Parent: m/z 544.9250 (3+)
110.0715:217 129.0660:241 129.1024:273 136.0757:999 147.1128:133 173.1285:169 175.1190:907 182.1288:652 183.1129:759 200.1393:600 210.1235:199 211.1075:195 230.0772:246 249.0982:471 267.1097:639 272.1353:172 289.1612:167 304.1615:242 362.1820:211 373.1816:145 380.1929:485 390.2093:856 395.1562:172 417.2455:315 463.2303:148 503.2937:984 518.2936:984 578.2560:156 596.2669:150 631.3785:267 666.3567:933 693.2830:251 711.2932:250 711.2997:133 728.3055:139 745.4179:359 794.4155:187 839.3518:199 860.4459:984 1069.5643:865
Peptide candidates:
#1 EHLTDDQQYLTNR, near certain
Formula: C68H105N21O26; Mass error: -0.5 ppm; Share of listed intensity explained: 52%; Bonds covered: 10 of 12; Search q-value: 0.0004; Protein: Titin isoform X2 (LOC118265809, A0A9R0EWM4); Location: 403-415; Precursor neutral mass: 1631.753 Da
Marked peaks:
110.07 → Imm-H
136.08 → Imm-Y
175.12 → y1
249.10 → b2-H2O
267.11 → b2
272.14 → y2-NH3
289.16 → y2
362.18 → b3-H2O
373.18 → y3-NH3
380.19 → b3
390.21 → y3
463.23 → b4-H2O
503.29 → y4
578.26 → b5-H2O
596.27 → b5
666.36 → y5
693.28 → b6-H2O
711.29 → b6
794.42 → y6
839.35 → b7

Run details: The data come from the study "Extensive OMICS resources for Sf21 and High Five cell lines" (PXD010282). Species in the dataset: Spodoptera frugiperda and Trichoplusia ni. Recorded for this sample: strain: Sf21; material: cells; extract: tryptic peptides, high pH reversed-phase prefractionated; method: MaxQuant Andromeda peak list, HCD FTMS. Enzymatic digestion was performed using trypsin. Fragments with a clear isotope pattern were recalculated as singly charged ions.